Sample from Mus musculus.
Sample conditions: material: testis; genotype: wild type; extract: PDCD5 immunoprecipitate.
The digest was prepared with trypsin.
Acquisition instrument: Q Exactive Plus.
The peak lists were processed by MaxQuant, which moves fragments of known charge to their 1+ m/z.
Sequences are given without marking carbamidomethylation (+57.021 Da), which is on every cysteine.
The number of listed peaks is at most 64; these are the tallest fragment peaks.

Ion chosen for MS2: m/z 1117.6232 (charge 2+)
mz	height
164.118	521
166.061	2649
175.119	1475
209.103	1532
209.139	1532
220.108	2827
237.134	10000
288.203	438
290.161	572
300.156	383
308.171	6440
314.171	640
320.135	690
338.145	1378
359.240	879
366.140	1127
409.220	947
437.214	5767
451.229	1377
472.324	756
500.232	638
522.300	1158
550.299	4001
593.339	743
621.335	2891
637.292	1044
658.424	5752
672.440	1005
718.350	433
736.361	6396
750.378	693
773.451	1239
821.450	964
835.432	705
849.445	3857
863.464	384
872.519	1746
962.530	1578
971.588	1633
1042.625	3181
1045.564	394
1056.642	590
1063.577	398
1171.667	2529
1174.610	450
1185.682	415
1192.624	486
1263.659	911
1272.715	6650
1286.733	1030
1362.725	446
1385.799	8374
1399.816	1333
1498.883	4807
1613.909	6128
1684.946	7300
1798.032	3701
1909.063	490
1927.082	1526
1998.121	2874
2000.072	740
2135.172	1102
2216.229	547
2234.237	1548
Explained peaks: y1 +R at 175.119, y2 +I at 288.203, y3 +A at 359.240, y4 +L at 472.324, y6 +SV at 658.424, y7 +D at 773.451, y8 +V at 872.519, y9 +V at 971.588, y10 +A at 1042.625, y11 +E at 1171.667, y12 +T at 1272.715, y13 +L at 1385.799, y14 +I at 1498.883, y15 +D at 1613.909, y16 +A at 1684.946, y17 +L at 1798.032, y18 +E at 1927.082, y19 +A at 1998.121, y20 +H at 2135.172, b2 +VH at 237.134, b3 +A at 308.171, b4 +E at 437.214, b5 +L at 550.299, b6 +A at 621.335, b7 +D at 736.361, b8 +I at 849.445, b9 +L at 962.530, b10 +T at 1063.577, b11 +E at 1192.624, b12 +A at 1263.659, b13 +V at 1362.725, y18-H2O at 1909.063, b3-H2O at 290.161, b7-H2O at 718.350, b10-H2O at 1045.564, b11-H2O at 1174.610, a2 at 209.139, a4 at 409.220, a5 at 522.300, a6 at 593.339, a8 at 821.450, precursor at 2234.237, int HA at 209.103, int LAD at 300.156, int AEL at 314.171, int HAE-H2O at 320.135, int HAE at 338.145, int HAEL at 451.229
Ranking:
  VHAELADILTEAVVDSVLAIR: very strong, 99%
Modifications: none; Monoisotopic mass: 2233.2318 Da; Intensity explained: 88%; Cleavages seen: 19 of 20; Taxon: Mus musculus; Neutral mass: 2233.232 Da; Stretches of unproven order: S16-V17